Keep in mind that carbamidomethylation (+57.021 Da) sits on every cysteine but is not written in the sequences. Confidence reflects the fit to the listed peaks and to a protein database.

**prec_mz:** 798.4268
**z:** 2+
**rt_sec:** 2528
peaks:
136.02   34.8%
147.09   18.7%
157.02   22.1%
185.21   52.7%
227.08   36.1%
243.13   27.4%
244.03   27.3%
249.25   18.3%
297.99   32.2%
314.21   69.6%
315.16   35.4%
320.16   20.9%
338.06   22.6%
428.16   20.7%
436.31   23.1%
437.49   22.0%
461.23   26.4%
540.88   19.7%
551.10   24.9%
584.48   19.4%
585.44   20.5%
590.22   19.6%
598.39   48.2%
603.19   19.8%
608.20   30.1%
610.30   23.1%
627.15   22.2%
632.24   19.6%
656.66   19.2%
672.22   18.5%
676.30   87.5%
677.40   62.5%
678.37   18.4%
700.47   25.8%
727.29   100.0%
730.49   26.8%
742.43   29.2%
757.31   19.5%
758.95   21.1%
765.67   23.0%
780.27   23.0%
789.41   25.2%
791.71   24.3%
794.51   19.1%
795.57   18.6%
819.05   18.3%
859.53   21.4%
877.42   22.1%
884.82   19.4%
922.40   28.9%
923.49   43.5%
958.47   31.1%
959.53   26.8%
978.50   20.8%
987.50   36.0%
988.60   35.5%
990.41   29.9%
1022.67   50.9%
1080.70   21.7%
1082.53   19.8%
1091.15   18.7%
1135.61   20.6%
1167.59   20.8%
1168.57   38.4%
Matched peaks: 676.30: y5-NH3 or y11-H2O^2, 1022.67: y8, 923.49: y7, 227.08: b2, 136.02: imm Y, 297.99: b3, 461.23: b4, 789.41: prec-H2O^2, 157.02: y1-H2O, 1135.61: y9, 794.51: y6
Putative IDs:
- LLAYLVETEM(ox)NKR [99%]
Elemental formula: C70H118N18O22S | Error: +0.1 ppm | Matched intensity: 21% | Backbone bonds with an ion: 6 of 12

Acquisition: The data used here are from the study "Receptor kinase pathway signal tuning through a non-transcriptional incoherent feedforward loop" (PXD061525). The sample is from Arabidopsis thaliana. The study asks how CLE45 peptide signalling through the receptor kinase BAM3 regulates its downstream effector MAKR5 in Arabidopsis vascular development. MAKR5-GFP was immunoprecipitated from wild-type or bam3-2 backgrounds after mock or CLE45 treatment in three experiments (roots, seedlings, VISUAL-assay cotyledons). Interactors and MAKR5 phosphorylation were analysed by LC-MS/MS. Sample conditions: treatment: CLE45 peptide; material: roots; dose: 20 nM; time: 3 h treatment; extract: anti-GFP immunoprecipitate, gel lane 15-250 kDa. Digestion of the proteins employed trypsin. Data acquired on Orbitrap Fusion. Fragment m/z values are accurate only to about 0.5.